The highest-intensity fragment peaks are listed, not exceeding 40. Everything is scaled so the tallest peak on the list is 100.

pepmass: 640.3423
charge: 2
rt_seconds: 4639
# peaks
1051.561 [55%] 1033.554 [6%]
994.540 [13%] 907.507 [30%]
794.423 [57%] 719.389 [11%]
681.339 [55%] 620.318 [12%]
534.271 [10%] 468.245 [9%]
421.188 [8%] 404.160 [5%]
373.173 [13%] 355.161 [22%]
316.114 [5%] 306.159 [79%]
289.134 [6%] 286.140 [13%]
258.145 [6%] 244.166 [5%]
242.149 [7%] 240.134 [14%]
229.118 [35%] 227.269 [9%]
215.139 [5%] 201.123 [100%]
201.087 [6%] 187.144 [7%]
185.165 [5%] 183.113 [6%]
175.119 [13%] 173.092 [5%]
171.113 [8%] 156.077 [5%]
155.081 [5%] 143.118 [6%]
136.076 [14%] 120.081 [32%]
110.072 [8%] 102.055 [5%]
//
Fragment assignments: y1 175.119, y2 306.159, y3 421.188, y4 534.271, y5 681.339, y6 794.423, y7 907.507, y8 994.540, y9 1051.561, b2 229.118, b3 286.140, b4 373.173, y2-NH3 289.134, y3-NH3 404.160, y9-H2O 1033.554, b4-H2O 355.161, b5-H2O 468.245, a2 201.123, a3 258.145, LG-CO internal 143.118, LG internal 171.113, imm F 120.081
Proposed peptides:
* DLGSLIFIDMR (near certain, 99%)
Modified residues: none; Chemical formula: C57H94N14O17S; Monoisotopic mass: 1278.6642 Da; Neutral mass: 1278.670 Da; Order not shown by the fragments: D1-L2

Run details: The digest was prepared with trypsin. Precursors were fragmented using HCD.